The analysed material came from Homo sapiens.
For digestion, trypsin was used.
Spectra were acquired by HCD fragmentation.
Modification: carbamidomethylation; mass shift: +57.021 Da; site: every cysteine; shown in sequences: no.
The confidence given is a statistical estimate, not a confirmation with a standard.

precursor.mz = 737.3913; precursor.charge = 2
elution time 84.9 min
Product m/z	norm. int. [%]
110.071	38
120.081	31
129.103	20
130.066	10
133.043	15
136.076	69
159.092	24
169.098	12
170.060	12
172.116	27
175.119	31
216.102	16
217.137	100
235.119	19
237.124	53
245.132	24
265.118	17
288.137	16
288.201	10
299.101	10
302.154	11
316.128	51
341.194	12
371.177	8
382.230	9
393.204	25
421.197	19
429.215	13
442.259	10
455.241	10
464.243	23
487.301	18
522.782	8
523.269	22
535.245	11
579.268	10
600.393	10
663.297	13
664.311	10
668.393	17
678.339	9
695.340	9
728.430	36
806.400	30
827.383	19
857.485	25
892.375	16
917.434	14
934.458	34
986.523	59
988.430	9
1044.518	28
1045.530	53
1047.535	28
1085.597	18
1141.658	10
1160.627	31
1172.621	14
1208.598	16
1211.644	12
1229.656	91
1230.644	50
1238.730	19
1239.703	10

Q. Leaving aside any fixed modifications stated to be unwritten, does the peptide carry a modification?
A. No modifications to list.

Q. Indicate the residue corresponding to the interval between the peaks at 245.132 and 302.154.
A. Gap of 57.022 observed, consistent with residue mass 57.021 for glycine (G).

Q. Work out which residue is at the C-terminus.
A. Residue: arginine (R).

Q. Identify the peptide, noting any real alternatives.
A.
1. MIGSVEEQLAQLR | confident, 99%

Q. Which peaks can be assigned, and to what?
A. 175.119 = y1, 288.201 = y2, 487.301 = y4, 600.393 = y5, 728.430 = y6, 857.485 = y7, 986.523 = y8, 1085.597 = y9, 1172.621 = y10, 1229.656 = y11, 245.132 = b2, 302.154 = b3, 1211.644 = y11-H2O, 371.177 = b4-H2O, 217.137 = a2

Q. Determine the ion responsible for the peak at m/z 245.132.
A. It is b2 at m/z 245.132: the first 2 residues (MI), charge 1+.

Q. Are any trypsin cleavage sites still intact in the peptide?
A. No missed sites.

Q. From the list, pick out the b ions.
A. b2 and b3.